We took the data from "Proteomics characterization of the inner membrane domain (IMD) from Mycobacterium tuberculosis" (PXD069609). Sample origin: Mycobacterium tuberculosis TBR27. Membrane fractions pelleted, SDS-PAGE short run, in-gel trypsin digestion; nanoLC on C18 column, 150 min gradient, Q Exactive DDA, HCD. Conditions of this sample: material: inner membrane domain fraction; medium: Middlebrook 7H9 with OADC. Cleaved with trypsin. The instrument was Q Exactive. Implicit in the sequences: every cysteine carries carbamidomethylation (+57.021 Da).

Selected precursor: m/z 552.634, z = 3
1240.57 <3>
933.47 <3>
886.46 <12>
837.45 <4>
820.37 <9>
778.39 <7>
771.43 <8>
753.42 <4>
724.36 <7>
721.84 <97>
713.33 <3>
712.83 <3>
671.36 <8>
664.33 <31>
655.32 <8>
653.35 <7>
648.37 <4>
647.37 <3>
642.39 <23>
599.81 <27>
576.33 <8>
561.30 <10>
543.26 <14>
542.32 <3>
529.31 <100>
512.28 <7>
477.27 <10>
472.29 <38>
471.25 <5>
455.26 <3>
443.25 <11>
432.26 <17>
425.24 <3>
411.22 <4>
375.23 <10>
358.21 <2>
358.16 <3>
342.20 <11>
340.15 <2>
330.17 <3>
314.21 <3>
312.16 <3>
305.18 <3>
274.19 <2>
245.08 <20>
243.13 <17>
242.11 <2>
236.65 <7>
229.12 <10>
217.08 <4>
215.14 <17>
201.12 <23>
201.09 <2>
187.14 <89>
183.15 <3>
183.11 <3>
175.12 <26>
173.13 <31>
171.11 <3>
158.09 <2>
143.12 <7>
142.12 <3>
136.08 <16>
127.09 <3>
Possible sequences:
- TVIEVEVDEIGPSLR (very high)
Modifications: none; Formula: C72H122N18O26; Theoretical neutral mass: 1654.8778 Da; Share of listed intensity explained: 52%; Cleavages seen: 12 of 14; From protein: Single-stranded DNA-binding protein (ssb, P9WGD5); Observed mass: 1654.880 Da
Peak labels: 143.12 [internal IG-CO]; 158.09 [y1-NH3]; 171.11 [internal IG]; 173.13 [a2]; 175.12 [y1]; 183.11 [b2-H2O]; 201.12 [b2]; 215.14 [internal IE-CO]; 217.08 [internal DE-CO]; 229.12 [internal EV]; 236.65 [y4^2+]; 242.11 [internal GPS]; 243.13 [internal IE]; 245.08 [internal DE]; 314.21 [b3]; 340.15 [internal EVE-H2O]; 342.20 [internal VIE]; 358.16 [internal EVE]; 358.21 [y3-NH3]; 375.23 [y3]; 425.24 [b4-H2O]; 443.25 [b4]; 455.26 [y4-NH3]; 471.25 [internal IEVE]; 472.29 [y4]; 512.28 [y5-NH3]; 529.31 [y5]; 542.32 [b5]; 642.39 [y6]; 653.35 [b6-H2O]; 671.36 [b6]; 753.42 [y7-H2O]; 771.43 [y7]; 886.46 [y8]